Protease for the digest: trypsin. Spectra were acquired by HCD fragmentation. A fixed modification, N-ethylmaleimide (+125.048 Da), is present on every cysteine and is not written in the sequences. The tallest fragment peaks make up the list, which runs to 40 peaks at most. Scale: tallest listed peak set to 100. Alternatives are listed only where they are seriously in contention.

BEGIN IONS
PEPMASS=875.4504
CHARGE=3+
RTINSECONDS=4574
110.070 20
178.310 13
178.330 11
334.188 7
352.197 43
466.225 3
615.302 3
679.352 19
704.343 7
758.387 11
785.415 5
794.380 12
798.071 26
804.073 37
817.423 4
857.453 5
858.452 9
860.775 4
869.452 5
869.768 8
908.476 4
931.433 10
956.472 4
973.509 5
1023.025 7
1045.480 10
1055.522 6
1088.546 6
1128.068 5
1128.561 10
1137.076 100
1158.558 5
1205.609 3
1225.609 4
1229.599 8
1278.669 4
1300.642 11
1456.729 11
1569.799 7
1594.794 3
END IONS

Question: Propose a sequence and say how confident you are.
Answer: {"TLHPMTQFVIGVAALNHDSQFAAR": "99%"}

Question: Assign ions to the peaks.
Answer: 110.070: H immonium, 334.188: b3-H2O, 352.197: b3, 466.225: y8++, 615.302: y11++, 679.352: y6, 704.343: internal PMTQFV, 758.387: y21+++, 785.415: y15++, 794.380: y7, 804.073: y22+++, 869.452: precursor-H2O+++, 869.768: precursor-NH3+++, 908.476: y17++, 931.433: y8, 956.472: b8, 973.509: b18++, 1023.025: y19++, 1045.480: y9, 1055.522: b9, 1088.546: y20++, 1128.068: y21-H2O++, 1128.561: y21-NH3++, 1137.076: y21++, 1158.558: y10, 1205.609: y22++, 1225.609: b23++, 1229.599: y11, 1300.642: y12, 1456.729: y14, 1569.799: y15